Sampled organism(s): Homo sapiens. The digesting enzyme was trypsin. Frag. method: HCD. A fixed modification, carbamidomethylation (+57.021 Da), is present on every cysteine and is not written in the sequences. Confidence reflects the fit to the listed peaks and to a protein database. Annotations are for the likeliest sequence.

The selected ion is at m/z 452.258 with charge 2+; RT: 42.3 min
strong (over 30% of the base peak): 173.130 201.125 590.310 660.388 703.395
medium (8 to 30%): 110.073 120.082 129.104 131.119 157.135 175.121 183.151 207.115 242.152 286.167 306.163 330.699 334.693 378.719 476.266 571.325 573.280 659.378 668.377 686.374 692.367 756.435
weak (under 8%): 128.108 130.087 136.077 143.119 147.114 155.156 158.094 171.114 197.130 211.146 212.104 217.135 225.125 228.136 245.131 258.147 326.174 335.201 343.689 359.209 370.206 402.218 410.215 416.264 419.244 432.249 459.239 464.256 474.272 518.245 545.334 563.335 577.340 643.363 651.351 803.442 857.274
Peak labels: 175.121 is y(1) +R, 419.244 is y(3) +PF, 476.266 is y(4) +G, 590.310 is y(5) +N, 703.395 is y(6) +L, 201.125 is b(2) +TV, 158.094 is y(1)-NH3, 402.218 is y(3)-NH3, 459.239 is y(4)-NH3, 573.280 is y(5)-NH3, 686.374 is y(6)-NH3, 343.689 is y(6)-NH3 2+, 173.130 is a(2), 217.135 is int(PF-CO), 228.136 is int(LN), 245.131 is int(PF), 120.082 is Imm-F
Proposed peptide: TVLNGPFR [secure]
Calculated mass: 902.4974 Da | Bond coverage: 5 of 7 | Protein: Semaphorin-4F (SEMA4F, O95754) | Residues: 352-359 | Neutral mass: 902.501 Da | Residues the ladder does not order: T1-V2, P6-F7